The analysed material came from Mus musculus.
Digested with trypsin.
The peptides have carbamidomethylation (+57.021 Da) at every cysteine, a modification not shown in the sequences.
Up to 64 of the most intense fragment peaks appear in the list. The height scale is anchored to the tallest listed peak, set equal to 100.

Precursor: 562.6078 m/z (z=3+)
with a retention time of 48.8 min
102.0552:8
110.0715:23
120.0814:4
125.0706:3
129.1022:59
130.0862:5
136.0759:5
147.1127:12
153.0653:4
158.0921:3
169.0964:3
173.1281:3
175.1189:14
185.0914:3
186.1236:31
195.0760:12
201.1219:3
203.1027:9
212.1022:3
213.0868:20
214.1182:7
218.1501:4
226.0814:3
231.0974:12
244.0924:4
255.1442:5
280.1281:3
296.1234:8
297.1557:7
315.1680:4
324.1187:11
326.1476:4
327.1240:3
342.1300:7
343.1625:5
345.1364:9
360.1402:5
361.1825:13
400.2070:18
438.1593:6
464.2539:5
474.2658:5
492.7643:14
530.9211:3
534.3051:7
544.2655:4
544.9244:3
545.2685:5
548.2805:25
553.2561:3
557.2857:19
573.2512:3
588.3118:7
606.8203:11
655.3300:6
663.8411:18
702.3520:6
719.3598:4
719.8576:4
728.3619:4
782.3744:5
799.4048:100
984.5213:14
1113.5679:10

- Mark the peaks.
  - 102.0552: a1
- 158.0921: y1-NH3
- 175.1189: y1
- 186.1236: int GK
- 203.1027: a2
- 212.1022: int PN
- 213.0868: b2-H2O
- 214.1182: int NV
- 226.0814: int EN-H2O
- 231.0974: b2
- 244.0924: int EN
- 297.1557: int EGK-H2O
- 315.1680: int EGK
- 326.1476: int PNN
- 342.1300: b3-H2O
- 343.1625: y6-NH3^2
- 360.1402: b3
- 361.1825: y3
- 400.2070: y7^2
- 464.2539: y8^2
- 474.2658: y4
- 492.7643: y9^2
- 548.2805: y10-H2O^2
- 557.2857: y10^2
- 573.2512: b5
- 588.3118: y5
- 606.8203: y11^2
- 655.3300: y12-NH3^2
- 663.8411: y12^2
- 702.3520: y6
- 719.3598: y13-H2O^2
- 719.8576: y13-H2O^2 iso1
- 728.3619: y13^2
- 782.3744: y7-NH3
- 799.4048: y7
- 984.5213: y9
- 1113.5679: y10

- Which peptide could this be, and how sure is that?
  (ac)-STENVEGKPNNLGER (confidence 0.99)